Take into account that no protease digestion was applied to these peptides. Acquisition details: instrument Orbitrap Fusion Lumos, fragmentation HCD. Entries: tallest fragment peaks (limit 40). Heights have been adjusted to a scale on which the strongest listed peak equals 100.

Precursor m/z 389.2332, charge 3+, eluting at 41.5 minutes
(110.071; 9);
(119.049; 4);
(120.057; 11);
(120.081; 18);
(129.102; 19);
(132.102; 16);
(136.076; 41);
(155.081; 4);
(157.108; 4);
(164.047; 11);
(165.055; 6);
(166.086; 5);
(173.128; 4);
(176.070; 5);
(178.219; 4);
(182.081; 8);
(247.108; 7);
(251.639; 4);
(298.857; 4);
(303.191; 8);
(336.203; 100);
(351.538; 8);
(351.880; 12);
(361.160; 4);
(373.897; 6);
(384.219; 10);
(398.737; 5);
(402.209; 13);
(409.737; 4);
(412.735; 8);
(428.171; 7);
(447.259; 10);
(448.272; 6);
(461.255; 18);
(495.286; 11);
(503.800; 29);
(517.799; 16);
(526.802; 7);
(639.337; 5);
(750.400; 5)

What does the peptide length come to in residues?
Length: 9 residues.

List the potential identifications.
RRYYKPGLL (prob. 99%)

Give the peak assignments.
y1 (132.102), imm Y (136.076), b2++ (157.108), b5++ (384.219), a3 (448.272), b7++ (461.255), b8++ (517.799), b4 (639.337), b5-NH3 (750.400)

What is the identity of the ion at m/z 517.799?
At m/z 517.799 the ion is b8++, which denotes the first 8 residues (RRYYKPGL), charge 2+.

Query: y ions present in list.
y1.

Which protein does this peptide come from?
Stearoyl-CoA desaturase (SCD, O00767), residues 215 to 223.